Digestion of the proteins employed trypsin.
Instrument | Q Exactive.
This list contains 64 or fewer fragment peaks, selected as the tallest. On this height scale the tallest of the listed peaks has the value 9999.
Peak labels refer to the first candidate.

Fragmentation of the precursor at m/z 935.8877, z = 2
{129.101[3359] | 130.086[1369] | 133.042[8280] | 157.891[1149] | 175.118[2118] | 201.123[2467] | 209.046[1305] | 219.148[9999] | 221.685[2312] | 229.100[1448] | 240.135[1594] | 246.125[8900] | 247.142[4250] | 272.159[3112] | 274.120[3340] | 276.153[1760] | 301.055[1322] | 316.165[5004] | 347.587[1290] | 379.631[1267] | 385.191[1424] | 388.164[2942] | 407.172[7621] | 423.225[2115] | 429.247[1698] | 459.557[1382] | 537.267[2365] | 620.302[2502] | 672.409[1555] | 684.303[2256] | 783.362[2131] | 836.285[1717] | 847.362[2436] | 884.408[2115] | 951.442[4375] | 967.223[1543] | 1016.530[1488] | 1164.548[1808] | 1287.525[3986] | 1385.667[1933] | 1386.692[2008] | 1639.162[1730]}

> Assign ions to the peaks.
276.153 y2 +EK
423.225 y3 +F
537.267 y4 +N
684.303 y5 +M[Oxidation]
847.362 y6 +Y
247.142 b2 +FV
407.172 b3 +C[Carbamidomethyl]
129.101 y1-H2O
130.086 y1-NH3
620.302 y5-CH4SO
783.362 y6-CH4SO
884.408 y7-CH4SO
1287.525 y10-CH4SO
219.148 a2
388.164 internal C[Carbamidomethyl]LN
133.042 imm(C(cam))

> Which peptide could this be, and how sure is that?
FVC[Carbamidomethyl]LNC[Carbamidomethyl]ETYM[Oxidation]NFEK, 0.99

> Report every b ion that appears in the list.
b2 and b3.

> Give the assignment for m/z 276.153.
m/z: 276.153 | Ion: y2 | Description: the last 2 residues (EK), charge 1+

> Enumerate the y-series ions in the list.
y2, y3, y4, y5 and y6.